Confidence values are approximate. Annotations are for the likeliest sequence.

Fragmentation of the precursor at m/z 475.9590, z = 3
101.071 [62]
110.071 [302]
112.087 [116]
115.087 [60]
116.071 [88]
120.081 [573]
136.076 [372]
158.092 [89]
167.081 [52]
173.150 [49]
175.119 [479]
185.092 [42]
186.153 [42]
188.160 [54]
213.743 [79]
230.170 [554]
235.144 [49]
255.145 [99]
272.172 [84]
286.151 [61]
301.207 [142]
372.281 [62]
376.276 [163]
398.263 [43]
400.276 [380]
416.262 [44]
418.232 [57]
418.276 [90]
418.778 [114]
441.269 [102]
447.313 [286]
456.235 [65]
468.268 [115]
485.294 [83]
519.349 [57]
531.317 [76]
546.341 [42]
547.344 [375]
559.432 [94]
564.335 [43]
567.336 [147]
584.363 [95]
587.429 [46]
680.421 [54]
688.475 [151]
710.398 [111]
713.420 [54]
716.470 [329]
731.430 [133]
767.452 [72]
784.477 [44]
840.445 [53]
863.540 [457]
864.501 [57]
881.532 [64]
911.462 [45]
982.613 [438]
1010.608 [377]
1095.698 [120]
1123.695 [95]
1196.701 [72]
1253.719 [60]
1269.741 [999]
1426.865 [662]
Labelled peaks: 175.119 y1 | 416.262 y3 | 710.398 y5 | 587.429 b1 | 716.470 b2 | 863.540 b3 | 1010.608 b4 | 1123.695 b5 | 158.092 y1-NH3 | 286.151 y2-NH3 | 559.432 a1 | 688.475 a2 | 982.613 a4 | 1095.698 a5 | 101.071 imm(Q) | 112.087 imm(R-NH3) | 120.081 imm(F) | 230.170 tag ion
What it could be:
1. (tmt)-K(tmt)EFFLQR: 98%
Calculated mass: 1424.8546 Da | Precursor error: +0.4 ppm | Matched intensity: 40% | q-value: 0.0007 | Source protein: Phosphoribosylformylglycinamidine synthase (PFAS, O15067) | Position in protein: 639-645 | Stretches of unproven order: none

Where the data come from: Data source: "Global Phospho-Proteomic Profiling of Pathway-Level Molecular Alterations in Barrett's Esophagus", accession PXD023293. Material from Homo sapiens was analysed. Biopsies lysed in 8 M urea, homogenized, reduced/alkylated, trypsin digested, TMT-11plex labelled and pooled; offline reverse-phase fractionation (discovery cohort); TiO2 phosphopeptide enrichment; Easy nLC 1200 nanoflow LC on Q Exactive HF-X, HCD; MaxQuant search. Recorded for this sample: material: esophageal biopsy; multiplexed: Barrett's esophagus, paired adjacent normal and non-Barrett's control biopsies. The digesting enzyme was trypsin. Measured on Q Exactive HF-X. The software merged each recognised isotope cluster into one peak at charge 1.